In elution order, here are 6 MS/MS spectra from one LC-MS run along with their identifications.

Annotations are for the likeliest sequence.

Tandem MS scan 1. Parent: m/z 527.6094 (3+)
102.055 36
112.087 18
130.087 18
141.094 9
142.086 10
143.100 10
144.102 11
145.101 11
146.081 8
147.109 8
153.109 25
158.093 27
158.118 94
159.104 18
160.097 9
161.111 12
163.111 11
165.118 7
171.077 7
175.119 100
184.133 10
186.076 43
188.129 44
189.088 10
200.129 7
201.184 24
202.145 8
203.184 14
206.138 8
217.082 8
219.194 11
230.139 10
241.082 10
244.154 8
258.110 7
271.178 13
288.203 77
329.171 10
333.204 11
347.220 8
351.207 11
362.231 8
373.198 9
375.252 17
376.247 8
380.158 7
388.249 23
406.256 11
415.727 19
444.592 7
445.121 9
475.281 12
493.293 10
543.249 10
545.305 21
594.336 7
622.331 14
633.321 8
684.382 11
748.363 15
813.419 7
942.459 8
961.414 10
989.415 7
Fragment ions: 175.119 [y1], 288.203 [y2], 545.305 [y4], 351.207 [y5^2], 415.727 [y6^2], 406.256 [b1], 493.293 [b2], 622.331 [b3], 158.093 [y1-17], 271.178 [y2-17], 684.382 [y5-17], 813.419 [y6-17], 942.459 [y7-17], 475.281 [b2-18], 594.336 [a3], 543.249 [internal-EERQ], 102.055 [imm. E], 112.087 [imm. R-17]
Assignment: (itraq8)-TSEEERQELR
ID confidence: high
Not ruled out: -

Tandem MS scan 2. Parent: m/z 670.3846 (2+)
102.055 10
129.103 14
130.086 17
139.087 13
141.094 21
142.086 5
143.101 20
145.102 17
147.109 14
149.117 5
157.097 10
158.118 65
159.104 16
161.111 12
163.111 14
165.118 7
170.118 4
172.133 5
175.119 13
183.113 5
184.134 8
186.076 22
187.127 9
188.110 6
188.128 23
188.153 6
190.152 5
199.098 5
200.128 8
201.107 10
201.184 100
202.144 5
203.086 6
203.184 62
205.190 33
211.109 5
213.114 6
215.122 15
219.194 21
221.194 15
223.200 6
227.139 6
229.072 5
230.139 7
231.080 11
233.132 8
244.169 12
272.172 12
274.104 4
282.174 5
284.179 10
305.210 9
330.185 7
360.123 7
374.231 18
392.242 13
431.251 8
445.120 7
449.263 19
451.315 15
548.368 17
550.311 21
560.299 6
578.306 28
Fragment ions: 451.315 [y1], 548.368 [y2], 392.242 [b1], 449.263 [b2], 578.306 [b3], 431.251 [b2-18], 560.299 [b3-18], 550.311 [a3], 102.055 [imm. E], 305.210 [whole tag]
Assignment: (itraq8)-SGEVDPK(itraq8)
ID confidence: fairly high
Not ruled out: -

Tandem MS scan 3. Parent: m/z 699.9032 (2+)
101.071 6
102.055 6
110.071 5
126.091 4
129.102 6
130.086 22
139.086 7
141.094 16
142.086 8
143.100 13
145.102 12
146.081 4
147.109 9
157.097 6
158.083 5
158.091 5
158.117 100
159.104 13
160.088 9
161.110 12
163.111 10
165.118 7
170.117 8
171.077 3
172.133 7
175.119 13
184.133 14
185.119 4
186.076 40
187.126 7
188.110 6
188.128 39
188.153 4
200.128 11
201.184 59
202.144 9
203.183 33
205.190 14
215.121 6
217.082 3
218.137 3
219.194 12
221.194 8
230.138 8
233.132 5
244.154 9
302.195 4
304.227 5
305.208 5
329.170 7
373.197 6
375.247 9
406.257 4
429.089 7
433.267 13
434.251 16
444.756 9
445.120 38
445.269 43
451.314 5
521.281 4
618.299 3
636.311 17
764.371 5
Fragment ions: 451.314 [y1], 434.251 [b1], 521.281 [b2], 636.311 [b3], 764.371 [b4], 618.299 [b3-18], 406.257 [a1], 101.071 [imm. Q], 102.055 [imm. E], 305.208 [whole tag]
Assignment: (itraq8)-ESDQLAK(itraq8)
ID confidence: fairly high
Not ruled out: -

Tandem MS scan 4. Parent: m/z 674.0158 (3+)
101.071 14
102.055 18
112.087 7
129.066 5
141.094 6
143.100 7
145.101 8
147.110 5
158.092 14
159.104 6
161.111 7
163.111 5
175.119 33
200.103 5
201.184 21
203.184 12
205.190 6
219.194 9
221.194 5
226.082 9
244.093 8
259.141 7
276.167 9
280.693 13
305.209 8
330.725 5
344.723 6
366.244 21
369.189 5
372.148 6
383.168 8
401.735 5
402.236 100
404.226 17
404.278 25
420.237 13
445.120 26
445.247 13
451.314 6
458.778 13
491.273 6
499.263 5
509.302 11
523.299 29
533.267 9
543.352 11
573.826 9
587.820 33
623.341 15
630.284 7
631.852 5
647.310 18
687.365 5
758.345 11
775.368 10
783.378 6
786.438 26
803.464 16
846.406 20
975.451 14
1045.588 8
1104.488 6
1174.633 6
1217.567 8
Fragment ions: 175.119 [y1], 276.167 [y2], 404.226 [y3], 533.267 [y4], 647.310 [y5], 775.368 [y6], 846.406 [y7], 975.451 [y8], 1104.488 [y9], 1217.567 [y10], 404.278 [b1], 280.693 [b2^2], 344.723 [b3^2], 803.464 [b4], 402.236 [b4^2], 458.778 [b5^2], 1045.588 [b6], 523.299 [b6^2], 1174.633 [b7], 587.820 [b7^2], 623.341 [b8^2], 687.365 [b9^2], 158.092 [y1-17], 259.141 [y2-17], 630.284 [y5-17], 758.345 [y6-17], 543.352 [b2-17], 786.438 [b4-17], 200.103 [internal-AQ], 244.093 [internal-QD], 372.148 [internal-QNE], 101.071 [imm. Q], 102.055 [imm. E], 112.087 [imm. R-17], 305.209 [whole tag]
Assignment: (itraq8)-VRQDLEEAQNEQTR
ID confidence: high
Not ruled out: -

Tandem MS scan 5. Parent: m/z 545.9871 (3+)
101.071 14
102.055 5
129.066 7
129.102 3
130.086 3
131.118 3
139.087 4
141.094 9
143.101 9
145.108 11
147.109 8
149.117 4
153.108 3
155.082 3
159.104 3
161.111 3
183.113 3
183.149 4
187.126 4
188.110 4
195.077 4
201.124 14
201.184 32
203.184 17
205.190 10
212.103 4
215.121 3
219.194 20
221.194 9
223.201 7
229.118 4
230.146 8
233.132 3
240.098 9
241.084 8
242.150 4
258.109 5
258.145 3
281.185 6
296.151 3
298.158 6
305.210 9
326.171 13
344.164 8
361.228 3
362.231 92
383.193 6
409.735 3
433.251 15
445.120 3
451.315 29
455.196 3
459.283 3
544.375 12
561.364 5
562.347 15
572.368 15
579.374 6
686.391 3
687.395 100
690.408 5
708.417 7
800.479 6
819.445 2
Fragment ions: 451.315 [y1], 579.374 [y2], 708.417 [y3], 362.231 [b1], 459.283 [b2], 572.368 [b3], 687.395 [b4], 800.479 [b5], 561.364 [y2-18], 562.347 [y2-17], 690.408 [y3-18], 819.445 [y4-17], 409.735 [y4-18^2], 544.375 [a3], 201.124 [internal-LD-28], 229.118 [internal-LD], 240.098 [internal-QE-18], 242.150 [internal-LQ], 258.109 [internal-QE], 326.171 [internal-PLD], 101.071 [imm. Q], 102.055 [imm. E], 305.210 [whole tag]
Assignment: (itraq8)-GPLDLQEQK(itraq8)
ID confidence: high
Not ruled out: -

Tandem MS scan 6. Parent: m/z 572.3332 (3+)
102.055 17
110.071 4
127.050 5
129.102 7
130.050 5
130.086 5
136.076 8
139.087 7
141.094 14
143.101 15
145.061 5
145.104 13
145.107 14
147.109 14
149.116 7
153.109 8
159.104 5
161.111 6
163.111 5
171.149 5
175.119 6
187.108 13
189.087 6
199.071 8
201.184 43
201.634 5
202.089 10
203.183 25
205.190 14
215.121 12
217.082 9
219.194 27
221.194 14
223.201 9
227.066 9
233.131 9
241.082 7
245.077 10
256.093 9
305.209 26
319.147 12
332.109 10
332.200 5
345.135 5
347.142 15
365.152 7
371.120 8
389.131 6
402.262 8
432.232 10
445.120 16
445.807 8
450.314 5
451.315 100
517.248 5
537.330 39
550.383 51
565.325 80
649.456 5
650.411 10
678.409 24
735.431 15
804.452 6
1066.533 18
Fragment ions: 451.315 [y1], 550.383 [y2], 649.456 [y3], 402.262 [b1], 565.325 [b2], 678.409 [b3], 735.431 [b4], 1066.533 [b7], 804.452 [b5-18], 537.330 [a2], 650.411 [a3], 127.050 [internal-GS-18], 145.061 [internal-GS], 189.087 [internal-SE-28], 199.071 [internal-SE-18], 217.082 [internal-SE], 227.066 [internal-ED-18], 245.077 [internal-ED], 332.109 [internal-SED], 389.131 [internal-GSED], 102.055 [imm. E], 136.076 [imm. Y], 305.209 [whole tag]
Assignment: (itraq8)-PYLGSEDVVK(itraq8)
ID confidence: high
Not ruled out: -

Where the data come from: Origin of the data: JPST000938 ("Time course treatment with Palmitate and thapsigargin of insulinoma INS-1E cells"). This sample is of Rattus rattus origin. Sample conditions: material: INS-1E insulinoma cells; strain: INS-1E. The peptides come from proteins digested with trypsin. Instrument: LTQ Orbitrap Velos (fragmentation by HCD).